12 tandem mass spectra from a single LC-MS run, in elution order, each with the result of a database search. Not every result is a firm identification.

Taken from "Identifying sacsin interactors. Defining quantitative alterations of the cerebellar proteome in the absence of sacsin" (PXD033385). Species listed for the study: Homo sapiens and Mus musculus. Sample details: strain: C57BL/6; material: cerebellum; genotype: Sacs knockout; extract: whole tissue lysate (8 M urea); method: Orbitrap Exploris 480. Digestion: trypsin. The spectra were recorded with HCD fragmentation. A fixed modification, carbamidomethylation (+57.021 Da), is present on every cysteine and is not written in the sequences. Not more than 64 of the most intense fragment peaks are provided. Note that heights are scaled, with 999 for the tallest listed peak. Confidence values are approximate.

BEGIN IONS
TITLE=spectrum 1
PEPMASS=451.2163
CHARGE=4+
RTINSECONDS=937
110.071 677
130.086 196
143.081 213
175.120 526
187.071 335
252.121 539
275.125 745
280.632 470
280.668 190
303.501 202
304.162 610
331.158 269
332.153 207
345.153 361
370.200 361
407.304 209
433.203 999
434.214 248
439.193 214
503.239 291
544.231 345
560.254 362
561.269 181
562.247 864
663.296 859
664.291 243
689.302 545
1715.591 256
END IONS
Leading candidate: not identified

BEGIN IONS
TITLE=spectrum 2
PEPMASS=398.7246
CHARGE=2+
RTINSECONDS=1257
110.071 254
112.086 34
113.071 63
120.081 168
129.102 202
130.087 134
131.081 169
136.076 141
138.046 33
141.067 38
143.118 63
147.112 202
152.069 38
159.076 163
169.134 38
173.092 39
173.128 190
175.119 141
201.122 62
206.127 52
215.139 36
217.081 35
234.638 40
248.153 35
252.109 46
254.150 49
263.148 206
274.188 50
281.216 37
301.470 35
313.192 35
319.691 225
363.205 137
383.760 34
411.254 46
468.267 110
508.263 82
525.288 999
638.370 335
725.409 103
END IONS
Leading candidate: SALNVHR
Certainty: 0.55
Also possible: something unlisted 0.45
Explained peaks:
y4: 525.29
y5: 638.37
H immonium: 110.07
y5^2: 319.69
y4^2: 263.15
a2: 131.08
b2: 159.08
y1: 175.12
y4-NH3: 508.26
b3-H2O: 254.15
b2-H2O: 141.07
R-NH3 immonium: 112.09

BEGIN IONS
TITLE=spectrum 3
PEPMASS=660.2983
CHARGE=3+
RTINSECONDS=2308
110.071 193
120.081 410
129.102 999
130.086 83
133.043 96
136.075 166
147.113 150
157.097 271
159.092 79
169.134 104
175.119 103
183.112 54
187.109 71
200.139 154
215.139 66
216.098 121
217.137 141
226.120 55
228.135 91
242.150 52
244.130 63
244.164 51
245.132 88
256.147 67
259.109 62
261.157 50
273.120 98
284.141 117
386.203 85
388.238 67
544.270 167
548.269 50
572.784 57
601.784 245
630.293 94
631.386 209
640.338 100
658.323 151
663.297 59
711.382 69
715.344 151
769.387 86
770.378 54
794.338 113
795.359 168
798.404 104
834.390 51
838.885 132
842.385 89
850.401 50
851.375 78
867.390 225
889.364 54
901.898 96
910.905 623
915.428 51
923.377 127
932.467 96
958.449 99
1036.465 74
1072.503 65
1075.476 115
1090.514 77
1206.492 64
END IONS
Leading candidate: unknown

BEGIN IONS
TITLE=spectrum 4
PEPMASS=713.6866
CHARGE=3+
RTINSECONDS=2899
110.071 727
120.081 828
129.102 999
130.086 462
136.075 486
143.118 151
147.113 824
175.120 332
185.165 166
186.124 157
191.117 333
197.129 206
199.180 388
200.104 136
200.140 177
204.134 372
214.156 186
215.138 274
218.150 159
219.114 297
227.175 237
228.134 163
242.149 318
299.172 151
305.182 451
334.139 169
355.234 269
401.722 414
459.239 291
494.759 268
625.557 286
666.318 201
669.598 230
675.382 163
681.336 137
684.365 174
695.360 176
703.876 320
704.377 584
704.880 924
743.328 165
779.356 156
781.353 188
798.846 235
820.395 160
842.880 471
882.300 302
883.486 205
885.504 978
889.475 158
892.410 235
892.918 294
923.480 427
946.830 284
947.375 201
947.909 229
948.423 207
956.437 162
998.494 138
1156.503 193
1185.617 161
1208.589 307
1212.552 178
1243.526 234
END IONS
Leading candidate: not identified

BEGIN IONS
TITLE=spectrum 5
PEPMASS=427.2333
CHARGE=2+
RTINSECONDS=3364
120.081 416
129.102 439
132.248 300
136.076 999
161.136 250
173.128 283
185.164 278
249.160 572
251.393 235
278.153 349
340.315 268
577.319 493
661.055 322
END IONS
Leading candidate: KAKTM(+15.99)MK
Certainty: 0.25
Also possible: something unlisted 0.75
Explained peaks:
y1-H2O: 129.10
y2: 278.15

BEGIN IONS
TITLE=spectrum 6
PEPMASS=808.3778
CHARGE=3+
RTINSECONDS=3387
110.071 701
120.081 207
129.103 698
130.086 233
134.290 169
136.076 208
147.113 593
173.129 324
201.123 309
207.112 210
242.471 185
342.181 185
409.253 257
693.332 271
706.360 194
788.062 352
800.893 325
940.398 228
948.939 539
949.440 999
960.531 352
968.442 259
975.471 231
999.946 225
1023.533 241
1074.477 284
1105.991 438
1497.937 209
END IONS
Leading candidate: no peptide assigned

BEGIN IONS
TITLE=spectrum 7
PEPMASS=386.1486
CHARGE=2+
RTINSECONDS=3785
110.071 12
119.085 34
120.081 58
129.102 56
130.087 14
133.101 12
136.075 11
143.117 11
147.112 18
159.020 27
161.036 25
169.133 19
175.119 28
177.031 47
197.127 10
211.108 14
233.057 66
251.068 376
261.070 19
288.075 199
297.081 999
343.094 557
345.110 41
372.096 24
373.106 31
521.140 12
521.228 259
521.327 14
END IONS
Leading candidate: no peptide assigned

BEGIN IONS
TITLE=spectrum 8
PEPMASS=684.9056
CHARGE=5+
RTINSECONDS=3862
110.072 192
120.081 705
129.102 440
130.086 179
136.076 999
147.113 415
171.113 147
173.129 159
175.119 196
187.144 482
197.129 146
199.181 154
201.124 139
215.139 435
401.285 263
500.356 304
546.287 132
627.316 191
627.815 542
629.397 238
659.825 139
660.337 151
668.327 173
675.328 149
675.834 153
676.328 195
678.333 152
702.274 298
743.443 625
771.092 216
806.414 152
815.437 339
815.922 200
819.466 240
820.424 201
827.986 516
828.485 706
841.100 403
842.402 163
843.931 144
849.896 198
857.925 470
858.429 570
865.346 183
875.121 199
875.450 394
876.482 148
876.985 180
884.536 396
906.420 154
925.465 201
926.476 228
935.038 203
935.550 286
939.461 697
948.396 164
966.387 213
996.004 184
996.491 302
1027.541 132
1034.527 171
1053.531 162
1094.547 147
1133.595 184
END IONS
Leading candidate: unidentified

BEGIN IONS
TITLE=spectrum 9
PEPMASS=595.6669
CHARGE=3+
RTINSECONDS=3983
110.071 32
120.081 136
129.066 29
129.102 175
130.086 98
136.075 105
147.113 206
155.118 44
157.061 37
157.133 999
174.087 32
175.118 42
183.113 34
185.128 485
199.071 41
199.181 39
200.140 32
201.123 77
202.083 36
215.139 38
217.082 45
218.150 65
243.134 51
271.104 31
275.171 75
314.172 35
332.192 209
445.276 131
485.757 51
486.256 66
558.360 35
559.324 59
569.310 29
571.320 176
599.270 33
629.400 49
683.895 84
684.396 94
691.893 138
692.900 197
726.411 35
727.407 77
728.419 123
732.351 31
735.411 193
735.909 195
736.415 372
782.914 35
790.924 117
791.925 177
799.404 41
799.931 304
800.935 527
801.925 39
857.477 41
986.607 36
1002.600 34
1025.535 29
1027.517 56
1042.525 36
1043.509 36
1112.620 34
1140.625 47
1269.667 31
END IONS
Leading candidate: ALFYKGVTSYLLPGQK
Certainty: 0.35
Also possible: something unlisted 0.65
Explained peaks:
a2: 157.13
y14^2: 800.94
b2: 185.13
b3: 332.19
y1: 147.11
y1-H2O: 129.10
F immonium: 120.08
Y immonium: 136.08
y1-NH3: 130.09
b13^2: 727.41
internal VT: 201.12
y2: 275.17
y15^2: 857.48
internal VT-H2O: 183.11

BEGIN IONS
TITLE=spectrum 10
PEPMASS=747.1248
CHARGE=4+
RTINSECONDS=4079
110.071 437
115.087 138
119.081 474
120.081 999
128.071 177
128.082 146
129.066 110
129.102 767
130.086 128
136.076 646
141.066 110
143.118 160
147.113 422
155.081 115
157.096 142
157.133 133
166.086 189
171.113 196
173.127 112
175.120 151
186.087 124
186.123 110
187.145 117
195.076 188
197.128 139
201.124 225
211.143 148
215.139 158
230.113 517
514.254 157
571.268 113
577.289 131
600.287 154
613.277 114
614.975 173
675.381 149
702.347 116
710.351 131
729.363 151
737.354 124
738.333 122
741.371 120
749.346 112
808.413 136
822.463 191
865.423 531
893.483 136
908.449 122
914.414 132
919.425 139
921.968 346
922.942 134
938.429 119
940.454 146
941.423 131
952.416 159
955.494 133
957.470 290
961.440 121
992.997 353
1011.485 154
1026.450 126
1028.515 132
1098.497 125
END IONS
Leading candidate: unidentified

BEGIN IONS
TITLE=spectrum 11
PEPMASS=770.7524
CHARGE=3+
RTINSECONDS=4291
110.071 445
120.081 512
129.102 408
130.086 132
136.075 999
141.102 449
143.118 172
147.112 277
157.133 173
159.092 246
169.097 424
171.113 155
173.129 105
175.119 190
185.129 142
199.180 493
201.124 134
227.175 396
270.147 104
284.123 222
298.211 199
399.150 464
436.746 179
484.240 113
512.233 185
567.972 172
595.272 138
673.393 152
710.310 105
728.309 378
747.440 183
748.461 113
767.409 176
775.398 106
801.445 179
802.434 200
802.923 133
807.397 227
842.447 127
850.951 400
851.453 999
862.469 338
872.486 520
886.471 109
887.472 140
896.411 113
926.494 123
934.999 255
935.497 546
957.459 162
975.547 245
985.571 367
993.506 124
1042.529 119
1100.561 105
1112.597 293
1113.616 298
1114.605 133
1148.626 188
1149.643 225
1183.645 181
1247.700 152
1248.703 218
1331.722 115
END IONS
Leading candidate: KVGGNLHCIIAFQRLNWQR
Certainty: 0.50
Also possible: something unlisted 0.50
Explained peaks:
y6: 872.49
F immonium: 120.08
H immonium: 110.07
W immonium: 159.09
y1: 175.12
y6^2: 436.75
y12^2: 802.92
y10: 1331.72
Looks chimeric with: KGSITSVQAIYVPADDLTDPAPATTFAHLDATTVLSR, 5+, precursor 769.40. Ions: y7 747.44, b8 801.45, y9 975.55, b10 985.57, b11 1148.63, y11 1183.65, b12 1247.70

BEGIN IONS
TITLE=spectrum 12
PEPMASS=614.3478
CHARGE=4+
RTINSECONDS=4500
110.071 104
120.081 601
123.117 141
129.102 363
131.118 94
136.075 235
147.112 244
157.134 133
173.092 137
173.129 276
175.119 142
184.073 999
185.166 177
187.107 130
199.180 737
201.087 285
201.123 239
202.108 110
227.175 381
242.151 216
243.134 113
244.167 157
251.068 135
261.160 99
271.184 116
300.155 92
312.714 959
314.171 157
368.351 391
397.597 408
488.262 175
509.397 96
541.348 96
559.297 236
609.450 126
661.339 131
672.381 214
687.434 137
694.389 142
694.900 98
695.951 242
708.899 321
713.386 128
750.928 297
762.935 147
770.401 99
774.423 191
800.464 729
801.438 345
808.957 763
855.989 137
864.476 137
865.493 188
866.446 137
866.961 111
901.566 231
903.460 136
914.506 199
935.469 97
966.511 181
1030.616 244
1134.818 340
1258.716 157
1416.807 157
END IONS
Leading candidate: no peptide assigned